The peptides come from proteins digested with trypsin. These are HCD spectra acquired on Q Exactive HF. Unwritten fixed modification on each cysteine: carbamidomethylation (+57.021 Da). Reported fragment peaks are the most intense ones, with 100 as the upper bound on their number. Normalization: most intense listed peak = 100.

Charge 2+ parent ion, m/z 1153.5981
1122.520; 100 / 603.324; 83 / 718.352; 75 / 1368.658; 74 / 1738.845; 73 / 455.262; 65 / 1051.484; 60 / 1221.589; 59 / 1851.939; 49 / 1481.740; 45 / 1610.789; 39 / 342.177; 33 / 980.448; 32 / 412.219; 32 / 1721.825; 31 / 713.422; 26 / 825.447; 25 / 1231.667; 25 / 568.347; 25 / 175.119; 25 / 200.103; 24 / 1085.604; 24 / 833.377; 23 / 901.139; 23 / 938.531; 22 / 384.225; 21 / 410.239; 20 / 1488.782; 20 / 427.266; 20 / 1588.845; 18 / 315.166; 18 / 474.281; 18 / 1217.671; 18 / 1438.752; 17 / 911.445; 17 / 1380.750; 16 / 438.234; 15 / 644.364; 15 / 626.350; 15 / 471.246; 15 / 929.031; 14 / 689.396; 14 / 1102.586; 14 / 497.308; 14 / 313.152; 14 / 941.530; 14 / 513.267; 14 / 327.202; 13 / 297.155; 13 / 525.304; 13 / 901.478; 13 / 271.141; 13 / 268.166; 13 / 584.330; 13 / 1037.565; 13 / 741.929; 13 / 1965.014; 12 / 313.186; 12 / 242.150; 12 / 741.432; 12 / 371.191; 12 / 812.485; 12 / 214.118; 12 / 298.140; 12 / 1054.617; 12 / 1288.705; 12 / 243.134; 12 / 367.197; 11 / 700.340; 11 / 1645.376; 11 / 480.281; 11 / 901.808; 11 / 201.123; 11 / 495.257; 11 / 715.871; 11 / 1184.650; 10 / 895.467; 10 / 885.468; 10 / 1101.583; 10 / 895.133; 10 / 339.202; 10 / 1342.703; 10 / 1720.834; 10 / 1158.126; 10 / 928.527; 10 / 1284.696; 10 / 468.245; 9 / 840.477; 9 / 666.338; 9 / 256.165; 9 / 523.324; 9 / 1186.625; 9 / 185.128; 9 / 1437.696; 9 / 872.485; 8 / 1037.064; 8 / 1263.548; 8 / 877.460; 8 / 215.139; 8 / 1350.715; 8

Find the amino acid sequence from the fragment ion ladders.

The precursor, m/z 1153.5981 with charge state 2+, has neutral mass 2305.182 Da.

Beginning at water plus a proton (19.018), read the y ions from the C-terminus:
y1 175.119: +156.101 = R
y3 474.281: +299.162 = perhaps L/I + W (order unknown)
y4 603.324: +129.043 = E
y5 718.352: +115.028 = a gap consistent with D
y6 833.377: +115.025 = D
y7 980.448: +147.071 = F
y8 1051.484: +71.036 = A
y9 1122.520: +71.036 = A
y10 1221.589: +99.069 = V
y11 1368.658: +147.069 = F
y12 1481.740: +113.082 = L/I
y13 1610.789: +129.049 = E
y14 1738.845: +128.056 = Q
y15 1851.939: +113.094 = L/I
y16 1965.014: +113.075 = L/I
Taking the last y ion from MH+ leaves 341.17 = a stretch of undetermined residues

The b series is read from the N-terminus and starts from a proton (1.007):
b 214.118: +213.111 = perhaps G + R, or N + V (order unknown)
b 342.177: +128.059 = Q
b 455.262: +113.085 = L/I
b 568.347: +113.085 = L/I
b 825.447: +257.100 = perhaps A + W, or C(+57.02) + P, or E + Q (order unknown)
b 938.531: +113.084 = L/I
b 1085.604: +147.073 = F
b 1588.845: +503.241 = a stretch of undetermined residues

Result: (213.111 Da)QLLQELFVAAFD(115.028 Da)E(299.162 Da)R, incomplete where a mass is shown. L = Leu or Ile.

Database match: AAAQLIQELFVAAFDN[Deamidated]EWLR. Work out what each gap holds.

- AAA: calculated 213.111, observed 213.111
- N[Deamidated]: calculated 115.027, observed 115.028
- WL: calculated 299.163, observed 299.162
Total: 2305.174 Da calculated, 2305.182 Da from the precursor.

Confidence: 99%
Assigned peaks: y1 175.119, int AQ 200.103, b3 214.118, int EL-CO 215.139, int QL 242.150, int EL 243.134, int AAQ 271.141, int AQL 313.186, b4 342.177, int IQE 371.191, int AAQL 384.225, a5 427.266, b5-NH3 438.234, b5 455.262, y3 474.281, b6 568.347, y4 603.324, y5-H2O 700.340, y5 718.352, b8 825.447, y6 833.377, b9 938.531, y7 980.448, y8 1051.484, b10 1085.604, y9 1122.520, y10 1221.589, y11 1368.658, y12 1481.740, b15 1588.845, y13 1610.789, y14-H2O 1720.834, y14-NH3 1721.825, y14 1738.845, y15 1851.939, y16 1965.014